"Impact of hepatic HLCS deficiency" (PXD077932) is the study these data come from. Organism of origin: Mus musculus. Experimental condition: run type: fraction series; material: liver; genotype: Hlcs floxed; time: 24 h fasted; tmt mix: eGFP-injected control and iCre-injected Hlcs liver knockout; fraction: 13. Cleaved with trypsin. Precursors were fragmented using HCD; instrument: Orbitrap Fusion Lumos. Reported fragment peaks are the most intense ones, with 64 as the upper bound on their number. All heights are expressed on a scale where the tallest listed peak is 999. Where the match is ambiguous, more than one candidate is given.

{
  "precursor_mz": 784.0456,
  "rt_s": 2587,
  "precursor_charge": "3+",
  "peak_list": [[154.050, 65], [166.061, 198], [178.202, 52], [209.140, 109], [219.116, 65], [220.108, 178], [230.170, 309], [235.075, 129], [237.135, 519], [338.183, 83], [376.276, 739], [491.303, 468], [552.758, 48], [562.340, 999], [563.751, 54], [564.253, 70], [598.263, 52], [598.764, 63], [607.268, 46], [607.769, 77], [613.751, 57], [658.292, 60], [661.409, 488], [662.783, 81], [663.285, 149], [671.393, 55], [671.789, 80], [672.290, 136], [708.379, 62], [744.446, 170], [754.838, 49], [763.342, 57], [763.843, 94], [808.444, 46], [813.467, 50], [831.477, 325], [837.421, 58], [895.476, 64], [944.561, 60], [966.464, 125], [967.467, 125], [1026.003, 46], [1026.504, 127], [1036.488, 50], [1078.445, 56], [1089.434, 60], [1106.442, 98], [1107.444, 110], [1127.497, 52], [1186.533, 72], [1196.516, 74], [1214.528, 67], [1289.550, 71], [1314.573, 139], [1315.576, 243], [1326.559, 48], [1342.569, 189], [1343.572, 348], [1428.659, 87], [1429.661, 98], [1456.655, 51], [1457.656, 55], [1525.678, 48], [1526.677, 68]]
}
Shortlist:
1. VHTVRDEEC(cam)SELSM(ox)VADK(tmt)	high, 99%
Mods: carbamidomethylation on C9, oxidation on M14 and a TMT 6/10/11-plex tag on K18 | Molecular formula: C93[13C]4H161N26[15N]O36S2 | Monoisotopic mass: 2349.1144 Da | Error: +0.3 ppm | Matched intensity: 63% | Measured neutral mass: 2349.115 Da | Order not shown by the fragments: V1-H2, V4-D6
What each peak is:
  209.14 a2
  230.17 tag ion
  235.08 internal-SM(ox)
  237.14 b2
  338.18 b3
  376.28 y1
  491.30 y2
  562.34 y3
  563.75 b9^2+
  564.25 b9^2+ isotope
  598.26 b10-18^2+
  598.76 b10-18^2+ isotope
  607.27 b10^2+
  661.41 y4
  662.78 b11-18^2+
  671.79 b11^2+
  708.38 b6
  744.45 y5-64
  808.44 y5
  831.48 y6-64
  837.42 b7
  895.48 y6
  944.56 y7-64
  966.46 b8
  967.47 b8 isotope
  1314.57 a11
  1342.57 b11